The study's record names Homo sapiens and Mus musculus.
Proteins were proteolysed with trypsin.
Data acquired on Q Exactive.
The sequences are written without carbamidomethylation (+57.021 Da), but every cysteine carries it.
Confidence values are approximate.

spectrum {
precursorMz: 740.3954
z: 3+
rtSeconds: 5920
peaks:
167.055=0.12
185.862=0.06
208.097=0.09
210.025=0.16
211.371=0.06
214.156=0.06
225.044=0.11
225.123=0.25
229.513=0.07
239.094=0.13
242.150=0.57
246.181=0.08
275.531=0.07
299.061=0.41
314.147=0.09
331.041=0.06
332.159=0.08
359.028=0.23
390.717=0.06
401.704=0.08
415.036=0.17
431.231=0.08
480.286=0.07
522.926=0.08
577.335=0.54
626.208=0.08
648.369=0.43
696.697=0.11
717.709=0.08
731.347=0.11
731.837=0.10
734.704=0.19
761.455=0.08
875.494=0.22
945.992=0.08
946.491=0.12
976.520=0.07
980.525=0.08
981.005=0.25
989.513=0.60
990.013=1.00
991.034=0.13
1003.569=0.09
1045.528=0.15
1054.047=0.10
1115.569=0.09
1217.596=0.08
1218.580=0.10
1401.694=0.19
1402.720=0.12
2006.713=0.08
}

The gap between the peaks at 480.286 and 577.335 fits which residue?
The gap equals 97.049 and corresponds to proline (P), which has a residue mass of 97.053.

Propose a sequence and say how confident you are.
1. LQSTSERLAETQNIAPSFVK | 99%

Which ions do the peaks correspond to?
246.181,y2
480.286,y4
577.335,y5
648.369,y6
761.455,y7
875.494,y8
1003.569,y9
945.992,y17 2+
989.513,y18 2+
242.150,b2
401.704,b7 2+
1115.569,b10
981.005,y18-NH3 2+
225.123,b2-NH3
214.156,a2
314.147,int PSF-H2O
332.159,int PSF
431.231,int PSFV
946.491,y17 2+ 13C
990.013,y18 2+ 13C

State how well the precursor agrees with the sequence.
Theory gives m/z 740.3937; the error is then +2.3 ppm.

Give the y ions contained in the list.
y2, y4, y5, y6, y7, y8, y9, y17 and y18.

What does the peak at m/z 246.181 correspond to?
The peak at m/z 246.181 is the ion y2, which here means the last 2 residues (VK), charge 1+.

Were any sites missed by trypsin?
1 left uncut: after R7.